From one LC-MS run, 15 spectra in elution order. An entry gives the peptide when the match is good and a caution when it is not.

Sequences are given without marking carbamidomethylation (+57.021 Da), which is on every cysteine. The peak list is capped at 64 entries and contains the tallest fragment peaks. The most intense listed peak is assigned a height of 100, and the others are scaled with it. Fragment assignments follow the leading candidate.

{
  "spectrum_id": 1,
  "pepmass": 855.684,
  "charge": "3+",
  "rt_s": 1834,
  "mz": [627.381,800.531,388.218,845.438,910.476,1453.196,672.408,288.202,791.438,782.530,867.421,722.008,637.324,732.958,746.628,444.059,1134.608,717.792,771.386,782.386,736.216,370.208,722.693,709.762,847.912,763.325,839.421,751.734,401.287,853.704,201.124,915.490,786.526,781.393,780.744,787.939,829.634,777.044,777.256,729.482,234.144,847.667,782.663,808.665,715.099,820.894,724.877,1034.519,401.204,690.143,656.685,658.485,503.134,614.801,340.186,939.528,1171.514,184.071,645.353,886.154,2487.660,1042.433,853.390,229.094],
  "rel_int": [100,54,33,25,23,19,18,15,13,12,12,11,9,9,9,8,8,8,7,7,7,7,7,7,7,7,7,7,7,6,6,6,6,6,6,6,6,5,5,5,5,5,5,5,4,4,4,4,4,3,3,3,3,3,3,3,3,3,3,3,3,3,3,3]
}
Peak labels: nothing assigned
Best hit: no confident match
Observed mass: 2564.030 Da

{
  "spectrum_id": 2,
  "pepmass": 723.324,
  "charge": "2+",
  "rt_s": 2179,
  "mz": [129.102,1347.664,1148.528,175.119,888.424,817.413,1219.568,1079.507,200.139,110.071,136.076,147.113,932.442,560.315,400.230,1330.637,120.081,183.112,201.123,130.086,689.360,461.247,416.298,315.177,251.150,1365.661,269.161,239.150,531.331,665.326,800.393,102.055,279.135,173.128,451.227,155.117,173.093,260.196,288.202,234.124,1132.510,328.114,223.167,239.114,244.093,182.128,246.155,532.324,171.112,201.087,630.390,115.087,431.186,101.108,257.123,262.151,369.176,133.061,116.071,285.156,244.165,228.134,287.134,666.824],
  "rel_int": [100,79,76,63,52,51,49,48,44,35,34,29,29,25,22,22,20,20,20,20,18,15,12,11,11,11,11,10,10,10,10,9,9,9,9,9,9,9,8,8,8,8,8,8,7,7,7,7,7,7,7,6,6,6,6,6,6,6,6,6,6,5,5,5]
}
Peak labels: nothing assigned
Best hit: not identified
Observed mass: 1444.633 Da

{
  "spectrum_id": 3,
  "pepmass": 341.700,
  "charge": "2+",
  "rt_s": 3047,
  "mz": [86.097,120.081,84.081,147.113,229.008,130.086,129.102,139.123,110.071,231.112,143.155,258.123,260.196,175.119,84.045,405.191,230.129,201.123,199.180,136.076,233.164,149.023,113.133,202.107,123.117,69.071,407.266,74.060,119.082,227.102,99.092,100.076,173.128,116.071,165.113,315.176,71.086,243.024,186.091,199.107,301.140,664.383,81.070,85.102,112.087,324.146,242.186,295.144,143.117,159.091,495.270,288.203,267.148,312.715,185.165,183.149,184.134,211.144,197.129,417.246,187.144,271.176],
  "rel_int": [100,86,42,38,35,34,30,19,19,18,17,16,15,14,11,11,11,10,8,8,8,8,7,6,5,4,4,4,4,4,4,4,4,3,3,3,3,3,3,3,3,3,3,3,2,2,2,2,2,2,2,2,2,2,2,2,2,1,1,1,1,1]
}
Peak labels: nothing assigned
Best hit: unknown
Observed mass: 681.385 Da

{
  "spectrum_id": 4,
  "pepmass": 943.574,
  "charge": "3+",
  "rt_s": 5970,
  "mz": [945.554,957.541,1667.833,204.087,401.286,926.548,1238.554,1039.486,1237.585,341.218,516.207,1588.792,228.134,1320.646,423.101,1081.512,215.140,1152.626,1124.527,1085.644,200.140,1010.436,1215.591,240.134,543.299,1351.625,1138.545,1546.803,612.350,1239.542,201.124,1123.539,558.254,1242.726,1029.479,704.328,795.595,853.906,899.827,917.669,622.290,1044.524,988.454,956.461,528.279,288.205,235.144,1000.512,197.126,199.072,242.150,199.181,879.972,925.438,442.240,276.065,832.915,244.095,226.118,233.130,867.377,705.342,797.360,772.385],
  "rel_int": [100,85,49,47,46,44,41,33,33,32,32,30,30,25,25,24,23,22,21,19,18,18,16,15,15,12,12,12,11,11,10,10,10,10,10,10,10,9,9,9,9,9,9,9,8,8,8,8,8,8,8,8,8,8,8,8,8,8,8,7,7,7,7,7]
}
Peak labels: nothing assigned
Best hit: unknown
Observed mass: 2827.700 Da

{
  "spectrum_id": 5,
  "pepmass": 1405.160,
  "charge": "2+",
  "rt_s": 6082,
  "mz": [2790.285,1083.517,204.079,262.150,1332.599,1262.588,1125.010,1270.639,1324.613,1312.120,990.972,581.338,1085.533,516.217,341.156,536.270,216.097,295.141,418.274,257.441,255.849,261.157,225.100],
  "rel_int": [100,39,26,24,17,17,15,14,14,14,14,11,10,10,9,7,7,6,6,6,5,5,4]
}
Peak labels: nothing assigned
Best hit: no peptide assigned
Observed mass: 2808.305 Da

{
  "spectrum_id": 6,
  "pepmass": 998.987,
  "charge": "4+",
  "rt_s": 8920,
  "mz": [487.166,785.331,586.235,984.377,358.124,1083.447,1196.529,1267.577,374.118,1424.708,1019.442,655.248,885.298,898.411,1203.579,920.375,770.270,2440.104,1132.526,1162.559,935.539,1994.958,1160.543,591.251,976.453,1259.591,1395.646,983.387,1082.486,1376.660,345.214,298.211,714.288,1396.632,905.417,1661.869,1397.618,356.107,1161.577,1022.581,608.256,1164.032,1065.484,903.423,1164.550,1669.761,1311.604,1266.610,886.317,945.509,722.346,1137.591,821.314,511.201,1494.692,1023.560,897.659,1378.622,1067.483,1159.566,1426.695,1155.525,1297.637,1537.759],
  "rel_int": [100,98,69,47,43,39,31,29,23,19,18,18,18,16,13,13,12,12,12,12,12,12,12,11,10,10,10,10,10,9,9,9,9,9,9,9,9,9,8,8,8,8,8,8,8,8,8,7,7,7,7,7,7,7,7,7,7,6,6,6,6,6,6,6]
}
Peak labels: y_9 = 935.539; y_10 +S = 1022.581; y_11 +D = 1137.591; y_14 +GTE = 1424.708; y_23++ = 1266.610; b_3 +LLA = 298.211
Best hit: LLAVDAGNTGYGISEKEDLSMQYLGTEDSPAAHVVVSR
Match probability: 0.60
Observed mass: 3991.919 Da

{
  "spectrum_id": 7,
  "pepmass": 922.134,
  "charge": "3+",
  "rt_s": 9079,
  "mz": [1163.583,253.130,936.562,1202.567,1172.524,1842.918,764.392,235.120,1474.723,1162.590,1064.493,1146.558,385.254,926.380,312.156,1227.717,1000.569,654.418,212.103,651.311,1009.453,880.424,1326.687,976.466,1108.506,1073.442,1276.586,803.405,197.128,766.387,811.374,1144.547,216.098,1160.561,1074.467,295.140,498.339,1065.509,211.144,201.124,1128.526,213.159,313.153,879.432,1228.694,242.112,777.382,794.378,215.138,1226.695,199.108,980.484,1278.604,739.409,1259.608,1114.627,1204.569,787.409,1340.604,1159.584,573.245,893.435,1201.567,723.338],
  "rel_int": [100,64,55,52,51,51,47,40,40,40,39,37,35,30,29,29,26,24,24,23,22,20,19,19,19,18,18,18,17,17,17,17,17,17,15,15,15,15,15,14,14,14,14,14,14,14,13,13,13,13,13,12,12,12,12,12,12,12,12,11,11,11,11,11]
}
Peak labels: nothing assigned
Best hit: no reliable match
Observed mass: 2763.380 Da

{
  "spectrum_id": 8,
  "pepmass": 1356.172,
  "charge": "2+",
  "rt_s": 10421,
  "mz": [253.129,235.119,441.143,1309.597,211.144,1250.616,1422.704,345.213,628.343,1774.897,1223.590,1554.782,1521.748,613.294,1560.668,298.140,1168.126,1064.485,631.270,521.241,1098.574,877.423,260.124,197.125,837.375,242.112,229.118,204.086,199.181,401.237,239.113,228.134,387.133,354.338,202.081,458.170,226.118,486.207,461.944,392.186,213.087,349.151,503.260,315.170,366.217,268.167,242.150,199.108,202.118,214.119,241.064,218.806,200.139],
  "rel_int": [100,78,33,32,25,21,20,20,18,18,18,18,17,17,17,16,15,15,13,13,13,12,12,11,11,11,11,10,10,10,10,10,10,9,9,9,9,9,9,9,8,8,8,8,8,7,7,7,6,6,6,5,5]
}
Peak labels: nothing assigned
Best hit: not identified
Observed mass: 2710.329 Da

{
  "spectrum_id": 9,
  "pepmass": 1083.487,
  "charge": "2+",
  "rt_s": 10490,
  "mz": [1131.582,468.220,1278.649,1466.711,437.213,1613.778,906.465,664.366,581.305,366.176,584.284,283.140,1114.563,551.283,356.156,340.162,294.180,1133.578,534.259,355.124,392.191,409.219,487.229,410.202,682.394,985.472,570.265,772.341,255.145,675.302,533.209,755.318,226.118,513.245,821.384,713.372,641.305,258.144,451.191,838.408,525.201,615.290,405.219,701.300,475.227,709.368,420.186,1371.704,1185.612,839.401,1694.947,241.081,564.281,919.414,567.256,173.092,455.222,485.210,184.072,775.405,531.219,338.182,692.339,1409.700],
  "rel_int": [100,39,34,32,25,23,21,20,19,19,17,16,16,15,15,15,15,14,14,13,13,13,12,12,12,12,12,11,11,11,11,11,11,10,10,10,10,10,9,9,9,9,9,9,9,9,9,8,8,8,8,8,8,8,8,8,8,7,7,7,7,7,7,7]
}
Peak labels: nothing assigned
Best hit: no confident match
Observed mass: 2164.959 Da

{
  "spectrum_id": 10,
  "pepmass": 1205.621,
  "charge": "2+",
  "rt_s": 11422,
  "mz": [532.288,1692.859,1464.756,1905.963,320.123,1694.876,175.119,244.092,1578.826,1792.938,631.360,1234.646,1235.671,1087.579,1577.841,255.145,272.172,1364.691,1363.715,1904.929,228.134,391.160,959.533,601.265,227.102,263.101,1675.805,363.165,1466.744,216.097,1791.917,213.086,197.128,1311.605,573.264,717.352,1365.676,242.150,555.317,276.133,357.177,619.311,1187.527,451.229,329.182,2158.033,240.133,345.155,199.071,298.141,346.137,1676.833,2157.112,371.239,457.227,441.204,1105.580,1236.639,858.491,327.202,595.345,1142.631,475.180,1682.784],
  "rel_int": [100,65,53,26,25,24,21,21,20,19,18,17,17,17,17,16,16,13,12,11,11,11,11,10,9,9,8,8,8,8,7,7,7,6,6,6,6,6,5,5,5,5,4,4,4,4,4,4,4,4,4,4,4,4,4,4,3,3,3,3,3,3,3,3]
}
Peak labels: nothing assigned
Best hit: unassigned
Observed mass: 2409.227 Da
Several fragments fit a peptide of similar m/z: FDGALNVDLTEFQTNLVPYPR, charge 2, m/z 1205.11; its peaks: y_1 = 175.119; b_2 = 263.101; y_2 = 272.172; b_3 = 320.123; b_4 = 391.160; y_4 = 532.288; y_5 = 631.360; b_7 = 717.352; y_8 = 959.533; y_12 = 1464.756; y_13 = 1577.841; y_14 = 1692.859; y_15 = 1791.917; y_16 = 1905.963

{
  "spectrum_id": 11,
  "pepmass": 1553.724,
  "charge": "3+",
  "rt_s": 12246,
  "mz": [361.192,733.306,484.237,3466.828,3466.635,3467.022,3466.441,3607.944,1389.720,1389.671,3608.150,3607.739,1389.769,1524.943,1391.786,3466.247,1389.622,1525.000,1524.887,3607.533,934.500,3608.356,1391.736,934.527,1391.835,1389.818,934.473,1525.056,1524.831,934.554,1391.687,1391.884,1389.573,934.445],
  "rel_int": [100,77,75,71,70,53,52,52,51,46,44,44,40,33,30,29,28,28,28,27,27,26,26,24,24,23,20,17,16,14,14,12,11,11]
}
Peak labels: nothing assigned
Best hit: no confident match
Observed mass: 4658.150 Da

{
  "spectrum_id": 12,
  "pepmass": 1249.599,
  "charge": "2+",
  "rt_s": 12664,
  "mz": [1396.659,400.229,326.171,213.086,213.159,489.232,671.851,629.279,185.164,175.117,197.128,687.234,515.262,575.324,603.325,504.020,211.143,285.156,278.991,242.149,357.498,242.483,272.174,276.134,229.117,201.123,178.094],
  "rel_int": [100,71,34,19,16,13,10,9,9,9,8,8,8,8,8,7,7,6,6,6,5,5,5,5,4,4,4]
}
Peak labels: nothing assigned
Best hit: none found
Observed mass: 2497.183 Da

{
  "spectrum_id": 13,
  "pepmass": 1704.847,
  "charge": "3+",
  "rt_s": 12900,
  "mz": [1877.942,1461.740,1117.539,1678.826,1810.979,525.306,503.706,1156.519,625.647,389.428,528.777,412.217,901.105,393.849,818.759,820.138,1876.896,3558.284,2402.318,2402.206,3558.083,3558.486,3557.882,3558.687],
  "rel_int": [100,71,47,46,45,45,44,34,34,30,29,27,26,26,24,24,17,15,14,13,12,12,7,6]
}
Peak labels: nothing assigned
Best hit: no reliable match
Observed mass: 5111.519 Da

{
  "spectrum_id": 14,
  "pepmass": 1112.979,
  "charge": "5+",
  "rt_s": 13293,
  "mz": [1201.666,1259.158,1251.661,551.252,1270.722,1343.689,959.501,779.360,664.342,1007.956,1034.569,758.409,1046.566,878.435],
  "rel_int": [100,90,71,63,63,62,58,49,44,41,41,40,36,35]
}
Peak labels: nothing assigned
Best hit: unidentified
Observed mass: 5559.859 Da

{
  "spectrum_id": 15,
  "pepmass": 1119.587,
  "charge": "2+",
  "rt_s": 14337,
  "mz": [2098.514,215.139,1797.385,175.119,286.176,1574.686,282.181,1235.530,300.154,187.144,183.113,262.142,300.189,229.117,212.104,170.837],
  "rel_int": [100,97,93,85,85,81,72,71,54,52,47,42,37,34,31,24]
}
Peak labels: nothing assigned
Best hit: none found
Observed mass: 2237.159 Da

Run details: The sample under study is from Schistosoma mansoni. The sample: material: male head; time: adult, 45 days after mouse infection; sex: male. Digested with trypsin.